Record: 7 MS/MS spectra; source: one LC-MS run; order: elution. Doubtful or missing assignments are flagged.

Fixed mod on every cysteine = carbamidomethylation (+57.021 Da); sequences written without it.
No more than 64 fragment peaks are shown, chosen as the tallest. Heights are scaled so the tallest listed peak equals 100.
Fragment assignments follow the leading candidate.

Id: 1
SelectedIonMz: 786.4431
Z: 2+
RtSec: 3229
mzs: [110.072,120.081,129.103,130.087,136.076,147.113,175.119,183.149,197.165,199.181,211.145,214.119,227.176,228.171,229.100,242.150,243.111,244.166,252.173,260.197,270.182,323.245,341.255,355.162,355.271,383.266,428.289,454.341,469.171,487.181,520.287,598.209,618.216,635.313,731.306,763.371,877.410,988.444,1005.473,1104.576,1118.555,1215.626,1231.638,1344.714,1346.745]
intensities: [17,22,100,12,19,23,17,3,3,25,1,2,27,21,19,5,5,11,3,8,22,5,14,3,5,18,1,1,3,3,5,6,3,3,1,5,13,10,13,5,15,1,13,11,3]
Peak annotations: 147.113 [y1 +K]; 260.197 [y2 +L]; 520.287 [y4 +EM]; 635.313 [y5 +D]; 763.371 [y6 +Q]; 877.410 [y7 +N]; 1005.473 [y8 +Q]; 1118.555 [y9 +I]; 1231.638 [y10 +L]; 1344.714 [y11 +L]; 228.171 [b2 +VK]; 341.255 [b3 +L]; 454.341 [b4 +L]; 129.103 [y1-H2O]; 130.087 [y1-NH3]; 988.444 [y8-NH3]; 211.145 [b2-NH3]; 323.245 [b3-H2O]; 355.271 [internal KLL]; 487.181 [internal NQDE]
Leading candidate: VKLLIQNQDEMLK - low; else VKLLIQNQDEMIK - low

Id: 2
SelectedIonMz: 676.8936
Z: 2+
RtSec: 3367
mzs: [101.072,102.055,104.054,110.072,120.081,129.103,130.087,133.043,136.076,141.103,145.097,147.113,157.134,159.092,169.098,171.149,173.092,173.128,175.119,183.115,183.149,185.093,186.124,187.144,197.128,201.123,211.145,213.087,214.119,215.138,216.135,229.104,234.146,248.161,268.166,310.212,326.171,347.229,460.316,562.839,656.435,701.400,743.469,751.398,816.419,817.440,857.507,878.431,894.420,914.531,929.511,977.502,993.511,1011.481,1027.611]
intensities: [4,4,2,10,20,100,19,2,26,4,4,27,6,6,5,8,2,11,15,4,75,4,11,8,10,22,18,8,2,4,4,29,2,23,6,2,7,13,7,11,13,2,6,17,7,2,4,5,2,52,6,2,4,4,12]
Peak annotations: 147.113 [y1 +K]; 248.161 [y2 +T]; 347.229 [y3 +V]; 460.316 [y4 +I]; 656.435 [y6 +PV]; 743.469 [y7 +S]; 857.507 [y8 +N]; 914.531 [y9 +G]; 1027.611 [y10 +I]; 562.839 [y11 2+ +P]; 326.171 [b3 +IDP]; 129.103 [y1-H2O]; 130.087 [y1-NH3]; 201.123 [a2]; 268.166 [internal PIG]; 310.212 [internal PVI]
Leading candidate: IDPIGNSPVIVTK - high

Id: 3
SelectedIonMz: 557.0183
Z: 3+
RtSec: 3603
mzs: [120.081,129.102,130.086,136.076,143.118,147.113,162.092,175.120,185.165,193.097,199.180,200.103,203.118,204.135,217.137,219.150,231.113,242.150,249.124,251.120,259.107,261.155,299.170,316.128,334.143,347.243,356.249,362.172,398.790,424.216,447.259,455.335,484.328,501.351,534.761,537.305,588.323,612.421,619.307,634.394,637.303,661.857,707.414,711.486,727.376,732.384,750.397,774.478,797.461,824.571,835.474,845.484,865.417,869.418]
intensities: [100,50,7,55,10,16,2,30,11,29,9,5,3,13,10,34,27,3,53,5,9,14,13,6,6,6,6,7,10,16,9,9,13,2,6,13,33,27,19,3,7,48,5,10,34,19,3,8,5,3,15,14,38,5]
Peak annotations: 147.113 [y1 +K]; 204.135 [y2 +G]; 447.259 [y5 +SGV]; 619.307 [y7 +GD]; 732.384 [y8 +L]; 845.484 [y9 +I]; 484.328 [b4]; 612.421 [b5 +K]; 711.486 [b6 +V]; 356.249 [b6 2+]; 824.571 [b7 +I]; 129.102 [y1-H2O]; 130.086 [y1-NH3]; 347.243 [b6-H2O 2+]
Leading candidate: RTLLKVIILGDSGVGK - high

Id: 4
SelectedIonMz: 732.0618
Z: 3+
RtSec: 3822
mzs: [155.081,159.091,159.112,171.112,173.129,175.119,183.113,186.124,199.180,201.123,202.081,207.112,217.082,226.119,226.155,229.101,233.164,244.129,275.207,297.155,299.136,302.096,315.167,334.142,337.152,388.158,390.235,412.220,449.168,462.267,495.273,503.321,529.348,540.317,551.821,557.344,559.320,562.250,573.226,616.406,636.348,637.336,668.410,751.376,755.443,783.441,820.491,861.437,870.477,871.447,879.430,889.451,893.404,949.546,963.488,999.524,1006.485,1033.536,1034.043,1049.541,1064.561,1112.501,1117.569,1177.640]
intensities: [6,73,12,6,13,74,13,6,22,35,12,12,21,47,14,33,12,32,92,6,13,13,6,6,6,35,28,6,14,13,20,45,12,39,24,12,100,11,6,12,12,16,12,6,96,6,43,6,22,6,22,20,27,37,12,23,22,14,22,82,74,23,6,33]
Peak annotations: 275.207 [y2 +KK]; 390.235 [y3 +D]; 503.321 [y4 +L]; 616.406 [y5 +I]; 820.491 [y7 +GF]; 949.546 [y8 +E]; 1064.561 [y9 +D]; 1177.640 [y10 +L]; 1033.536 [y19 2+]; 226.155 [b2 +KP]; 540.317 [b6]; 668.410 [b7 +K]; 783.441 [b8 +D]; 870.477 [b9 +S]; 999.524 [b10-H2O]; 755.443 [a8]; 202.081 [internal GGS]; 299.136 [internal PGGS]; 302.096 [internal DEG]; 315.167 [internal GGSL]; 334.142 [internal EGF]; 412.220 [internal PGGSL]; 449.168 [internal DEGF]; 1034.043 [y19 2+ M+1]
Leading candidate: KPGGSLKDSFLDEGFILDKK - high

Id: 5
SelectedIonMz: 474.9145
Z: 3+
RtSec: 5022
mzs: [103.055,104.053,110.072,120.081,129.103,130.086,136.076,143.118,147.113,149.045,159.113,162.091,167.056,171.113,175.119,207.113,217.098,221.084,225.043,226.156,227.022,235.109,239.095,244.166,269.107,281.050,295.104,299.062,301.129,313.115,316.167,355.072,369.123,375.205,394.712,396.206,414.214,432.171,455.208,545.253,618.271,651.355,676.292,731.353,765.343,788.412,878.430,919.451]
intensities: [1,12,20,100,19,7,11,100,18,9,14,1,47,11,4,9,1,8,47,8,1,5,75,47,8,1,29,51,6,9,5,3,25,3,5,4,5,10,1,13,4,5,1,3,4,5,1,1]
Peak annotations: 147.113 [y1 +K]; 244.166 [y2 +P]; 375.205 [y3 +M]; 651.355 [y5 +YL]; 788.412 [y6 +H]; 394.712 [y6 2+]; 919.451 [y7 +M]; 171.113 [b2 +GL]; 129.103 [y1-H2O]; 130.086 [y1-NH3]; 226.156 [y2-H2O]; 143.118 [a2]; 207.113 [internal FS-CO]; 217.098 [internal FS-H2O]; 235.109 [internal FS]; 269.107 [internal MH]; 301.129 [internal HY]; 414.214 [internal HYL]; 432.171 [internal MHY]; 455.208 [internal SVMH]; 545.253 [internal MHYL]; 104.053 [M immonium]; 110.072 [H immonium]; 120.081 [F immonium]; 136.076 [Y immonium]
Leading candidate: GLFSVMHYLMPK - high

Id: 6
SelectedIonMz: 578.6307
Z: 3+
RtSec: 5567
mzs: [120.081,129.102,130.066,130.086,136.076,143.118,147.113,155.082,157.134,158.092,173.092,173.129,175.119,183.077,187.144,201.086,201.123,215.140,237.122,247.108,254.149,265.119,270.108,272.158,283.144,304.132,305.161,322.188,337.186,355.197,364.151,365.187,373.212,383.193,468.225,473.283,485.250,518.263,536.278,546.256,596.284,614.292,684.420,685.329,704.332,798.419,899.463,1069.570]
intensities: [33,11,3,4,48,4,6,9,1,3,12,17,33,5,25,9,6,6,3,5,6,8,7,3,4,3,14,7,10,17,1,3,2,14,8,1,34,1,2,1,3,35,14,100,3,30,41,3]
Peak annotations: 175.119 [y1 +R]; 322.188 [y2 +F]; 485.250 [y3 +Y]; 614.292 [y4 +E]; 685.329 [y5 +A]; 798.419 [y6 +I]; 899.463 [y7 +T]; 1069.570 [y9 +GI]; 201.086 [b2 +EA]; 158.092 [y1-NH3]; 305.161 [y2-NH3]; 468.225 [y3-NH3]; 596.284 [y4-H2O]; 183.077 [b2-H2O]; 270.108 [b3-H2O]; 383.193 [b4-H2O]; 546.256 [b5-H2O]; 704.332 [b7-H2O]; 173.092 [a2]; 173.129 [internal SI-CO]; 187.144 [internal IT-CO]; 201.123 [internal SI]; 215.140 [internal IT]; 237.122 [internal YT-CO]; 247.108 [internal YT-H2O]; 254.149 [internal ASI-H2O]; 265.119 [internal YT]; 272.158 [internal ASI]; 364.151 [internal AEY]; 373.212 [internal TGIT]; 120.081 [F immonium]; 136.076 [Y immonium]
Leading candidate: EASIYTGITIAEYFR - high

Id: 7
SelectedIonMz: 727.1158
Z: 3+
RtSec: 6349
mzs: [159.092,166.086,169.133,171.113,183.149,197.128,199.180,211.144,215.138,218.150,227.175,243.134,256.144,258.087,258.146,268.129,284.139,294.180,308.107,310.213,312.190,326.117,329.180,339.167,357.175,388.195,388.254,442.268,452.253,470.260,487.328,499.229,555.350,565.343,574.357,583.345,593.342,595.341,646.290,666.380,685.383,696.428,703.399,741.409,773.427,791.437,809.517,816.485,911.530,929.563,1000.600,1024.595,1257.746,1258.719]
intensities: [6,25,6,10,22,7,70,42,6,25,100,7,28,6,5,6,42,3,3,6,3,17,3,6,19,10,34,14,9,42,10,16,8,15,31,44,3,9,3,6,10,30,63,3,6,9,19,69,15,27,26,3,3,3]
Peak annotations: 218.150 [y2 +AK]; 388.254 [y4 +GI]; 487.328 [y5 +V]; 574.357 [y6 +S]; 703.399 [y7 +E]; 816.485 [y8 +L]; 929.563 [y9 +I]; 1000.600 [y10 +A]; 1257.746 [y13 +TGV]; 227.175 [b2 +LL]; 696.428 [b7]; 809.517 [b8 +L]; 685.383 [y7-H2O]; 911.530 [y19-H2O 2+]; 199.180 [a2]; 171.113 [internal VA]; 183.149 [internal LP-CO]; 197.128 [internal IT-H2O]; 211.144 [internal LP]; 215.138 [internal IT]; 243.134 [internal LE]; 258.146 [internal TGV]; 294.180 [internal LPT-H2O]; 312.190 [internal LPT]; 329.180 [internal TGVA]; 357.175 [internal PTSA]; 470.260 [internal PTSAL]; 583.345 [internal PTSALI]
Leading candidate: LLLPTSALITGVAILESVGIAK - high

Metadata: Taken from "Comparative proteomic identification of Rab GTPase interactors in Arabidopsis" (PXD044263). This sample is of Arabidopsis thaliana origin. Sample details: strain: Col-0; material: roots; treatment: naphthyl acetic acid; dose: 5 µM; time: 3 days after treatment (17 days growth); medium: 0.3x Murashige and Skoog, 1% sucrose, liquid; extract: anti-GFP co-immunoprecipitation of crosslinked microsomes. Protease: trypsin. Spectra were acquired on Q Exactive.